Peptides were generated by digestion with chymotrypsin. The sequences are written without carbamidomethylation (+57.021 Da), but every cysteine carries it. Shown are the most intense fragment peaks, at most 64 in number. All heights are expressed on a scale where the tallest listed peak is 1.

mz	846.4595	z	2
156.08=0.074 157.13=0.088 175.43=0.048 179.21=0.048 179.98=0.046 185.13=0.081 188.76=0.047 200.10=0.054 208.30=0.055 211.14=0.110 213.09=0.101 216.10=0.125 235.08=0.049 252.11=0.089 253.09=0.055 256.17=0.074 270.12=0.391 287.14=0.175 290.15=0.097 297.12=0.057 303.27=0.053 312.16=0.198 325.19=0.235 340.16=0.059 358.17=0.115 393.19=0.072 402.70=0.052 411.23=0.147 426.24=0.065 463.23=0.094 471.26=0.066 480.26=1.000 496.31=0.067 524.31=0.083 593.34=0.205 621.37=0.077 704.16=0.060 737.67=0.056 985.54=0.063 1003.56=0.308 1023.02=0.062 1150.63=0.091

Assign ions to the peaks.
- y1+, 156.08
- y2+, 270.12
- y4+, 480.26
- y5+, 593.34
- y9+, 1003.56
- y10+, 1150.63
- b2+, 185.13
- b5+, 471.26
- y2-H2O+, 252.11
- y2-NH3+, 253.09
- y4-NH3+, 463.23
- y9-H2O+, 985.54
- a2+, 157.13
- int(QA), 200.10
- int(LP), 211.14
- int(PD), 213.09
- int(SQ), 216.10
- int(ASQ), 287.14
- int(AAF), 290.15
- int(PDV), 312.16
- int(PIN), 325.19
- int(ASQA), 358.17
- int(PDVV), 411.23
- int(PDVVL), 524.31

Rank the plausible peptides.
LASQAAFPDVVLPINH
Estimated probability: 99%

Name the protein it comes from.
Nucleolar complex protein 2 homolog (pro-2, O17580), residues 545 to 560.